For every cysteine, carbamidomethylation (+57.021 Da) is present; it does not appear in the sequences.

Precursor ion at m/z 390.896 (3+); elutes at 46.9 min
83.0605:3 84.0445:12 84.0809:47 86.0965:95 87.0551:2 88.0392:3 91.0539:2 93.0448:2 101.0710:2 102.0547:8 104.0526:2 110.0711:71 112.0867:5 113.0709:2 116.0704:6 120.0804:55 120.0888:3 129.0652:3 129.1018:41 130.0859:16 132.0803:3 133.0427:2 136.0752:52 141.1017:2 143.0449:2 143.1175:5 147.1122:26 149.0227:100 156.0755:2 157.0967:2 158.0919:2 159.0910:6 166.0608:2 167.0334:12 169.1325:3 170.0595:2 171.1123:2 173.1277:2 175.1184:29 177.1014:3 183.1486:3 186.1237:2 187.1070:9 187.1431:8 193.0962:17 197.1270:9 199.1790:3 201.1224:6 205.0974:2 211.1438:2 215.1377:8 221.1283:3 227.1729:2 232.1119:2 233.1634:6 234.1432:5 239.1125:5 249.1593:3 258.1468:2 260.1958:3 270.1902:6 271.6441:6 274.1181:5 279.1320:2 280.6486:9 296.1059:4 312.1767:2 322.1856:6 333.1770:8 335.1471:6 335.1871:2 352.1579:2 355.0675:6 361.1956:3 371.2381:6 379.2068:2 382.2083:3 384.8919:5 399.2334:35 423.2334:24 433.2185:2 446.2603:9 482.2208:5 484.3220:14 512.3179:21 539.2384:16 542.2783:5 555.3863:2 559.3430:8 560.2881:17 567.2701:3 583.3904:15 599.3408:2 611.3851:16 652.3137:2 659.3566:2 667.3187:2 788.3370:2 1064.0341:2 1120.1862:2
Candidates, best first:
#1 RLEIVHTFR, firm, 99%
Modified residues: none
Molecular formula: C53H87N17O13
From protein: EFR3 (MEDL_44806, A0A8S3TF11)
Location: 556-564
Explained peaks: E-H2O immonium (84.0445), L/I immonium (86.0965), E immonium (102.0547), H immonium (110.0711), R-NH3 immonium (112.0867), F immonium (120.0804), y(1)-NH3 (158.0919), y(1) (175.1184), int HT (239.1125), b(2) (270.1902), y(4)-H2O++ (271.6441), y(4)++ (280.6486), y(2) (322.1856), a(3) (371.2381), b(3)-NH3 (382.2083), precursor-H2O+++ (384.8919), b(3) (399.2334), y(3) (423.2334), a(4) (484.3220), b(4) (512.3179), y(4)-H2O (542.2783), y(4) (560.2881), a(5) (583.3904), b(5) (611.3851), y(5) (659.3566)

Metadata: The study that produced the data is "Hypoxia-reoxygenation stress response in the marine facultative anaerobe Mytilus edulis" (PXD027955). Organism: Mytilus edulis. Sample details: material: digestive gland mitochondria; extract: phosphoprotein enrichment; treatment: hypoxia-reoxygenation (10 min anoxia, 15 min reoxygenation). The proteins were cleaved with trypsin. Spectra were acquired on Q Exactive.